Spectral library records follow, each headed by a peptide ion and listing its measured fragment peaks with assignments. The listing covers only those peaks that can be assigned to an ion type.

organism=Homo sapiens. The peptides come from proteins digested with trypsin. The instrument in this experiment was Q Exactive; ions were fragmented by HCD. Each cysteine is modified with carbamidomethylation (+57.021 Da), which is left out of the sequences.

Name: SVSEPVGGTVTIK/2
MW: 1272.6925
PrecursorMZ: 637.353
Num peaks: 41
102.06 7 imm(E)
129.10 25 y1-18
130.09 8 y1-17
141.07 1 int(GT-18)
147.11 14 y1
159.08 4 int(GT)
159.11 100 a2
169.10 2 b2-18
169.13 20 int(PV-28)
173.13 4 int(TV-28)
183.11 3 int(TV-18)
187.11 60 b2
187.14 18 int(TI-28)
189.09 10 int(SE-28)
197.13 12 int(PV)
199.07 8 int(SE-18)
201.12 5 int(TV)
215.14 2 int(TI)
217.08 21 int(SE)
254.15 3 int(PVG)
256.13 23 b3-18
260.20 4 y2
274.14 18 b3
314.14 3 int(SEP)
315.17 1 int(VGGT)
361.25 7 y3
385.17 9 b4-18
403.18 4 b4
412.22 4 int(PVGGT)
436.27 42 y9^2+
460.31 5 y4
511.29 8 int(PVGGTV)
561.36 1 y5
581.30 1 b6-18
618.38 5 y6
675.40 33 y7
774.47 11 y8
853.51 5 y9-18
871.53 75 y9
1000.58 4 y10
1087.60 20 y11
Est. probability: 0.99

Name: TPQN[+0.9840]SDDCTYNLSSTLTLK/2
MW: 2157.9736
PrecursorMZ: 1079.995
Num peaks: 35
171.11 42 a2
187.14 33 int(TL-28)
197.13 14 int(TL-18)
199.11 17 b2
200.14 12 int(NL-28)
201.12 12 int(LS)
215.14 39 int(TL)
226.12 17 int(PQ)
228.13 11 int(NL)
260.20 29 y2
278.11 32 int(YN)
298.18 14 int(TLT-18)
316.19 8 int(TLT)
327.17 15 b3
341.14 13 int(PQN[+0.9840])
361.24 45 y3
442.20 34 b4
474.33 12 y4
575.38 14 y5
662.41 28 y6
749.44 52 y7
862.53 15 y8
976.57 32 y9
1020.96 23 y18-17^2+
1029.47 73 y18^2+
1029.96 100 y18^2+ isotope
1070.98 27 precursor-18^2+
1071.49 63 precursor-17^2+
1139.62 41 y10
1183.42 13 b10
1400.71 14 y12
1515.74 32 y13
1630.76 31 y14
1717.79 33 y15
1832.84 54 y16
Est. probability: 0.90
Lower-ranked matches: TPQNSDDCTYNLSSTLTLK at M+1, probability 0.05